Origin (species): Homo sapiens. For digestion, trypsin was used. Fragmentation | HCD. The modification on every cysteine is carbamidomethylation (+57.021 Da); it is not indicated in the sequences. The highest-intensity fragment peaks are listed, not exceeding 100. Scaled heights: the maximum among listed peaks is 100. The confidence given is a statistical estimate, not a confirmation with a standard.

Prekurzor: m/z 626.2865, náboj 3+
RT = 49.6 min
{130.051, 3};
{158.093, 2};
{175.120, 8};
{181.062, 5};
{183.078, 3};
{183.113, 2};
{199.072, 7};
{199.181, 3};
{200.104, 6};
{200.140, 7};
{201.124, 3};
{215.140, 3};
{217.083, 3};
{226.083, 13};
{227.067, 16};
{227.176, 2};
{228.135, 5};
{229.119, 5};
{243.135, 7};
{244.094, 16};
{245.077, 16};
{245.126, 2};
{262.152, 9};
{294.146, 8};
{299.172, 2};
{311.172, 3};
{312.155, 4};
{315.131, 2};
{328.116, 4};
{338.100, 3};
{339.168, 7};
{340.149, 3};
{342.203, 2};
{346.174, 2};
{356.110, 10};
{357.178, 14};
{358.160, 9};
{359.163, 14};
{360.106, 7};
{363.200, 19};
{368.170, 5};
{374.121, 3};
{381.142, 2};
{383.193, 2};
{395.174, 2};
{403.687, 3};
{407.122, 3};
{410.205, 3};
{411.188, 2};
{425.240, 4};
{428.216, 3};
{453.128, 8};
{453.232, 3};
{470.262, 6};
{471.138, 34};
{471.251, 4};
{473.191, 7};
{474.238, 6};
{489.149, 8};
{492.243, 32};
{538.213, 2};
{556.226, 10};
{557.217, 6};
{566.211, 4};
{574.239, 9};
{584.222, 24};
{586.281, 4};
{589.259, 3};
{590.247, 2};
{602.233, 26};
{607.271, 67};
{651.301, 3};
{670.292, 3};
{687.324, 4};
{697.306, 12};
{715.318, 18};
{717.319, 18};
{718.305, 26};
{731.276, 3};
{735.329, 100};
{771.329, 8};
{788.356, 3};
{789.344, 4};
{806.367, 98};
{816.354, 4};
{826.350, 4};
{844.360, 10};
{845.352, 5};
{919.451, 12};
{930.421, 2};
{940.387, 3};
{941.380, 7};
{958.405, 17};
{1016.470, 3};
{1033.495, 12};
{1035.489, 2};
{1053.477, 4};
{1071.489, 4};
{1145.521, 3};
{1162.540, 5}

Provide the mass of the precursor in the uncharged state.
M = (m/z − 1.00728) × 3 = 1875.838 Da.

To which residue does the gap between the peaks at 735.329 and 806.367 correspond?
Observed 71.038, residue mass 71.037, matched to alanine (A).

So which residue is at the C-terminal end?
Residue: arginine (R).

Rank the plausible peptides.
EDEDLIENLAQDETSR
Probability correct: 0.99

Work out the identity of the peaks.
158.093 [y1-NH3], 175.120 [y1], 199.181 [int(LI-CO)], 200.104 [int(AQ)], 200.140 [int(NL-CO)], 201.124 [int(DL-CO)], 215.140 [int(IE-CO)], 217.083 [a2], 226.083 [int(EN-H2O)], 227.067 [b2-H2O], 227.176 [int(LI)], 228.135 [int(NL)], 229.119 [int(DL)], 243.135 [int(IE)], 244.094 [int(EN)], 245.077 [b2], 245.126 [y2-NH3], 262.152 [y2], 299.172 [int(NLA)], 315.131 [int(AQD)], 339.168 [int(IEN-H2O)], 340.149 [int(EDL-H2O)], 342.203 [int(DLI)], 346.174 [y3-NH3], 356.110 [b3-H2O], 357.178 [int(IEN)], 358.160 [int(EDL)], 359.163 [y6-H2O^2+], 360.106 [int(DED)], 363.200 [y3], 368.170 [y6^2+], 374.121 [b3], 395.174 [y7-NH3^2+], 403.687 [y7^2+], 428.216 [int(ENLA)], 470.262 [int(LIEN)], 471.138 [b4-H2O], 473.191 [int(DEDL)], 489.149 [b4], 492.243 [y4], 574.239 [a5], 584.222 [b5-H2O], 589.259 [y5-H2O], 590.247 [y5-NH3], 602.233 [b5], 607.271 [y5], 687.324 [a6], 697.306 [b6-H2O], 715.318 [b6], 717.319 [y6-H2O], 718.305 [y6-NH3], 735.329 [y6], 788.356 [y7-H2O], 789.344 [y7-NH3], 806.367 [y7], 826.350 [b7-H2O], 844.360 [b7], 919.451 [y8], 940.387 [b8-H2O], 941.380 [b8-NH3], 958.405 [b8], 1016.470 [y9-NH3], 1033.495 [y9], 1053.477 [b9-H2O], 1071.489 [b9], 1145.521 [y10-NH3], 1162.540 [y10]

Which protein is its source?
Protein Mdm4 (MDM4, O15151), residues 170 to 185.

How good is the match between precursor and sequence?
From the calculated m/z, 626.2851, an error of +2.3 ppm follows.